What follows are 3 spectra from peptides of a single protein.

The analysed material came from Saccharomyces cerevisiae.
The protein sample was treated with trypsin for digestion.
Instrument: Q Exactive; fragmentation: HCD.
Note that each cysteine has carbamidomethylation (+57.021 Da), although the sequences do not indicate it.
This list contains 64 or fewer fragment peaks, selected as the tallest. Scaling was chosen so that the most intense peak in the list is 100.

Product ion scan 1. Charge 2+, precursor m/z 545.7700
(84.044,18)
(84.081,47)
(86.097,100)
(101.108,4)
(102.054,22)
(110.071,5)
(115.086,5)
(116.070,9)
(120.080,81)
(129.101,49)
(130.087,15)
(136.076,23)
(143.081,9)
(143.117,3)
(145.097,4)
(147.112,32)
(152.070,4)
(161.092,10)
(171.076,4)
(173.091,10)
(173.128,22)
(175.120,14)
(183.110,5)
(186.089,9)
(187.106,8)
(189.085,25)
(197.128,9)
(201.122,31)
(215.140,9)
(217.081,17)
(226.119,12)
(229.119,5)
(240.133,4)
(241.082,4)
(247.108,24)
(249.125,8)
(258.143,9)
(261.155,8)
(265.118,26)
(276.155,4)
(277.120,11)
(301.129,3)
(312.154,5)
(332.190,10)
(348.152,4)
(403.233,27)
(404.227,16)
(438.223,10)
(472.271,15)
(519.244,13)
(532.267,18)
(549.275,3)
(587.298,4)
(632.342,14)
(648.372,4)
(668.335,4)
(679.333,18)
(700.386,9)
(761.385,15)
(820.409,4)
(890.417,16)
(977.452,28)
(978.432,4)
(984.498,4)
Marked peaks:
immonium E-H2O	84.044
immonium L/I	86.097
immonium E	102.054
a2	173.128
y1	175.120
b2-H2O	183.110
b2	201.122
b3-H2O	312.154
y3	404.227
y4	519.244
y5	632.342
y6	761.385
y7	890.417
y8	977.452
Potential peptides:
1. ISEELDTQR (very strong)

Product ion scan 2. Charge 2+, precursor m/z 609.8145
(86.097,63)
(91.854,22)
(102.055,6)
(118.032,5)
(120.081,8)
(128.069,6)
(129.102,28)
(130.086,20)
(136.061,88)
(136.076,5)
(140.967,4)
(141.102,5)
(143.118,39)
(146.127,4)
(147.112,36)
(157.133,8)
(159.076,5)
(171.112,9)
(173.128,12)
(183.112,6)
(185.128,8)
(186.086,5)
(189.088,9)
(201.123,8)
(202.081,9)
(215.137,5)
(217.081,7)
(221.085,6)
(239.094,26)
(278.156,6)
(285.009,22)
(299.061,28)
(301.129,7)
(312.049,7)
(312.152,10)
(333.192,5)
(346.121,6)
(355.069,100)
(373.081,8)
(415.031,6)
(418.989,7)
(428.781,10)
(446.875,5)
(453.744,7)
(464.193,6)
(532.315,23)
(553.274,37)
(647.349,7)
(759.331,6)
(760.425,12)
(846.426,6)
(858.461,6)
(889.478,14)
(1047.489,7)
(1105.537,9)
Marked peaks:
immonium L/I	86.097
immonium E	102.055
y1-H2O	129.102
y1-NH3	130.086
y1	147.112
a2	173.128
b2-H2O	183.112
b2	201.123
b3-H2O	312.152
int SEE	346.121
y4	532.315
y9++	553.274
y5	647.349
y6	760.425
y7	889.478
y9	1105.537
Potential peptides:
1. ISEELDTQRK (strong)

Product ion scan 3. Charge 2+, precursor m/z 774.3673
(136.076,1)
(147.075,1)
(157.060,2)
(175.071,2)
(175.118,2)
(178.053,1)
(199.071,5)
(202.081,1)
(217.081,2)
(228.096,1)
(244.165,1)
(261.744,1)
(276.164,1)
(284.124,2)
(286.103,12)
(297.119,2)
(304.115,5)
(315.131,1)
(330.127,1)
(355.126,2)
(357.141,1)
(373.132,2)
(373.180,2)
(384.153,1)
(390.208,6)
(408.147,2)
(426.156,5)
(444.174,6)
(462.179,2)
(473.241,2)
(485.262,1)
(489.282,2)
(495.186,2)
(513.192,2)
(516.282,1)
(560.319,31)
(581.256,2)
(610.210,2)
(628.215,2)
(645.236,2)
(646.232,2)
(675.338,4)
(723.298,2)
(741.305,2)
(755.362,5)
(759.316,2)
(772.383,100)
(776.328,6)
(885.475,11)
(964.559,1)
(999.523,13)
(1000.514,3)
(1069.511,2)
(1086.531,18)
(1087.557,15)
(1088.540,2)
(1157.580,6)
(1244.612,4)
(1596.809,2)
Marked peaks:
a2	147.075
b2-H2O	157.060
b2	175.071
y1	175.118
int SE-H2O	199.071
int SN	202.081
int SE	217.081
y2	276.164
int PDA	284.124
b3-H2O	286.103
b3	304.115
b4-H2O	373.132
y3-NH3	373.180
y3	390.208
b5-H2O	444.174
b5	462.179
y4	489.282
y5	560.319
b7-H2O	645.236
b7-NH3	646.232
y6	675.338
y7-NH3	755.362
b8-NH3	759.316
y7	772.383
b8	776.328
y8	885.475
y9	999.523
y10-NH3	1069.511
y10	1086.531
y11	1157.580
y12	1244.612
Potential peptides:
1. SSESASNIPDAVNTR (very strong)

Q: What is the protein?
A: Protein PXR1 (PXR1, P53335).

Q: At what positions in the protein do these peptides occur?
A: ISEELDTQR (105-113), ISEELDTQRK (105-114), SSESASNIPDAVNTR (227-241).

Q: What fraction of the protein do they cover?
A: Coverage 9% (25/271 residues).